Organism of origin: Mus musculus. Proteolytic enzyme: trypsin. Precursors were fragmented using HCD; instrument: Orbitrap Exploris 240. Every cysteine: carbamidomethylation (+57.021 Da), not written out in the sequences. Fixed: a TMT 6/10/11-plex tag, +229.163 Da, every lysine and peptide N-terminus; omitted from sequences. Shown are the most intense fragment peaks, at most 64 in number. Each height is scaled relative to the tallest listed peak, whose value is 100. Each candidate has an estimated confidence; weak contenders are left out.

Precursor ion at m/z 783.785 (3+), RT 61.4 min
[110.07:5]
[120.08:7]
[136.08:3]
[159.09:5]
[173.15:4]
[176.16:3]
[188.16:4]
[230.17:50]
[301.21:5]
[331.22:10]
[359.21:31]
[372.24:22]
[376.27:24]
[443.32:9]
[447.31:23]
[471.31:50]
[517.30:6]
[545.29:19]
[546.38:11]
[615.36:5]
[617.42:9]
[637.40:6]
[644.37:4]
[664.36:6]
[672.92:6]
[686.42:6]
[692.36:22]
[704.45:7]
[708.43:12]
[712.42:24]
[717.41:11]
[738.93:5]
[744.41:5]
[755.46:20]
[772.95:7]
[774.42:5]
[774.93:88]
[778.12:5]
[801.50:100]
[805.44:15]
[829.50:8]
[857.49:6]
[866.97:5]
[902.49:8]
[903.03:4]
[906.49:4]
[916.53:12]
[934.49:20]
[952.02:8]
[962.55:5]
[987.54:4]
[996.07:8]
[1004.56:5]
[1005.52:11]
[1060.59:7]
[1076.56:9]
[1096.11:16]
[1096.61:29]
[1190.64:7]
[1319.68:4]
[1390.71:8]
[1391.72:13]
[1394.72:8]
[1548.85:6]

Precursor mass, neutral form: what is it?
Neutral mass = 3 × (m/z − 1.00728) = 2348.333 Da.

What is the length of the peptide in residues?
15 residues.

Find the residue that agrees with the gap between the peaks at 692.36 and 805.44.
Delta = 113.08; match: leucine or isoleucine (L/I) (residue mass 113.08).

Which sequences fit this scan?
EWFLEAAKDPSAVAK
How sure: 99%
Close rivals: n/a

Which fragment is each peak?
120.08 -> immonium F, 159.09 -> immonium W, 230.17 -> whole tag, 331.22 -> a1, 359.21 -> b1, 376.27 -> y1, 447.31 -> y2, 517.30 -> a2, 545.29 -> b2, 546.38 -> y3, 615.36 -> internal AAKD, 617.42 -> y4, 637.40 -> y8++, 664.36 -> a3, 672.92 -> y9++, 692.36 -> b3, 704.45 -> y5, 708.43 -> y10++, 717.41 -> b8++, 772.95 -> y11++, 774.93 -> b9++, 778.12 -> parent-NH3+++, 801.50 -> y6, 805.44 -> b4, 829.50 -> y12++, 866.97 -> b11++, 902.49 -> b12++, 903.03 -> y13++, 906.49 -> a5, 916.53 -> y7, 934.49 -> b5, 952.02 -> b13++, 987.54 -> b14++, 996.07 -> y14++, 1005.52 -> b6, 1076.56 -> b7, 1548.85 -> b9

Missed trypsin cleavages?
Missed cleavage count: 1; located after K8.

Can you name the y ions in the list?
y1, y2, y3, y4, y5, y6, y7, y8, y9, y10, y11, y12, y13 and y14.

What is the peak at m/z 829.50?
m/z 829.50 represents y12++, namely the last 12 residues (LEAAKDPSAVAK), charge 2+.

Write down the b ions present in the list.
b1, b2, b3, b4, b5, b6, b7, b8, b9, b11, b12, b13 and b14.